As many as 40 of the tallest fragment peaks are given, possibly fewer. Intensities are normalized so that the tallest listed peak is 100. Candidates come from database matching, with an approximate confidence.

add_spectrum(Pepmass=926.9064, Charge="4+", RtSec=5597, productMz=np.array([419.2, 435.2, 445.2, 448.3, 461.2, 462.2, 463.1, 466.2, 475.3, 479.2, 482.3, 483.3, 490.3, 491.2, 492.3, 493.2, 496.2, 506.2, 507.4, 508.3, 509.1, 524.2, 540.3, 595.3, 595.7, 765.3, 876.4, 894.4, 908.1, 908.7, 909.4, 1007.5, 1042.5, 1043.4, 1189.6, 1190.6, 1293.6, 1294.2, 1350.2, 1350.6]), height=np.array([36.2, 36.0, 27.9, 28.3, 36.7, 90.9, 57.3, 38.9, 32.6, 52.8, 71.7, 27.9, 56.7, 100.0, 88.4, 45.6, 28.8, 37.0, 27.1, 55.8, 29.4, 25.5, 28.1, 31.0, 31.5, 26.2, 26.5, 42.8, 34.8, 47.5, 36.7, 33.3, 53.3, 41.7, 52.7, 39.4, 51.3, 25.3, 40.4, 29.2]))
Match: DRVDEEALNFPYEDDFDNDVDALLEEGLC(triox)APK
Estimated confidence: 35%
Runners-up: n/a
Observed mass: 3703.596 Da
Explained peaks:
ion	m/z
y4	466.2
y7	765.3
y8	894.4
y9	1007.5
b9	1042.5
b10	1189.6
b10++	595.3
y8-H2O	876.4
b9 M+1	1043.4
b10 M+1	1190.6

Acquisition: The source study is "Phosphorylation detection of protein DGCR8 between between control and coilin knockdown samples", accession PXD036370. Sample origin: Homo sapiens. Recorded for this sample: material: DGCR8 protein gel band; genotype: control; extract: in-gel tryptic digest. The protease here was trypsin. Precursors were fragmented using CID; instrument: Orbitrap Fusion. Fragments were measured at unit resolution, so match them within 0.5 m/z.